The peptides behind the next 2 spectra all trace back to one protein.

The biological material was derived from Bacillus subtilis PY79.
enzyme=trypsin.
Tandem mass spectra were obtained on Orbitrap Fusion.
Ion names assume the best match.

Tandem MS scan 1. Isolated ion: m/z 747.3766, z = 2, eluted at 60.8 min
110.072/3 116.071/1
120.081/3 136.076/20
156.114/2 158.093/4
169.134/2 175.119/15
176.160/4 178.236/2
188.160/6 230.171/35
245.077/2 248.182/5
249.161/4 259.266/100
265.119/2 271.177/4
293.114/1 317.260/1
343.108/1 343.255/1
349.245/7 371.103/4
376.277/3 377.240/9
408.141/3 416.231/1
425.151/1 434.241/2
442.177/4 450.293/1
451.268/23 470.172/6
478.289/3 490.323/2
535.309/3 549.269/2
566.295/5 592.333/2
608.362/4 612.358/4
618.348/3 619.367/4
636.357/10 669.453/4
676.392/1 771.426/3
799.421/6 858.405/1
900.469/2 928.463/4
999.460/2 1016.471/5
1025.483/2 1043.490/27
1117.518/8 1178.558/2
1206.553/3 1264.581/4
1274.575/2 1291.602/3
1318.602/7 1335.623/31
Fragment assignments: imm(F) at 120.08 | imm(Y) at 136.08 | y1-NH3 at 158.09 | y1 at 175.12 | whole tag at 230.17 | y2-NH3 at 271.18 | a1 at 349.25 | b1 at 377.24 | int. YED at 408.14 | y3-NH3 at 434.24 | a2 at 450.29 | y3 at 451.27 | b2 at 478.29 | b3 at 535.31 | y4-NH3 at 549.27 | y4 at 566.30 | a4 at 608.36 | b4-H2O at 618.35 | b4 at 636.36 | a5 at 771.43 | b5 at 799.42 | y6 at 858.41 | a6 at 900.47 | b6 at 928.46 | y8 at 1016.47 | b7-H2O at 1025.48 | b7 at 1043.49 | y9 at 1117.52 | a8 at 1178.56 | b8 at 1206.55
Best candidate: [TMT6plex]-FTGTYEDYLR
Match confidence: 99%
Also possible: n/a

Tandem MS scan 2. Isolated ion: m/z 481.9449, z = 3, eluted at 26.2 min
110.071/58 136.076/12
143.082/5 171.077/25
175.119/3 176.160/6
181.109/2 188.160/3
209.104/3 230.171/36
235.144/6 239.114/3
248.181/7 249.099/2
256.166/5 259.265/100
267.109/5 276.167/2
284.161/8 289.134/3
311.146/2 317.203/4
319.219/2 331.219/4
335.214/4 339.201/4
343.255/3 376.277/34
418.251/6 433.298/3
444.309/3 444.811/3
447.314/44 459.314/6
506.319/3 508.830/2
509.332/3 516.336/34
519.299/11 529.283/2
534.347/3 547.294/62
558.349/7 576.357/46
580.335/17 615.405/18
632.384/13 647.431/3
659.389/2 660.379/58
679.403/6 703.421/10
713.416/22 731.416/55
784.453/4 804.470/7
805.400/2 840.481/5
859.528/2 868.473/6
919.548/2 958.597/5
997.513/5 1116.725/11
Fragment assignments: imm(H) at 110.07 | int. AH-CO at 181.11 | int. AH at 209.10 | whole tag at 230.17 | int. HE-CO at 239.11 | int. HE-H2O at 249.10 | int. HE at 267.11 | b1 at 331.22 | y1 at 376.28 | b2 at 418.25 | y2 at 447.31 | a3 at 519.30 | b3-H2O at 529.28 | b3 at 547.29 | y3-H2O at 558.35 | y3 at 576.36 | a4 at 632.38 | b4 at 660.38 | a5 at 703.42 | y4 at 713.42 | b5 at 731.42 | y5 at 784.45 | a6 at 840.48 | b6 at 868.47 | b7 at 997.51
Best candidate: [TMT6plex]-TSELAHEAK[TMT6plex]
Match confidence: 99%
Also possible: n/a

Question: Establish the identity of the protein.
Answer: D-alanyl-D-alanine carboxypeptidase DacF (dacF, P38422).

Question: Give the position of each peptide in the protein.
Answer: TSELAHEAK (30-38), FTGTYEDYLR (195-204).

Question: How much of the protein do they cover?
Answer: 5% coverage, from 19 of 389 residues.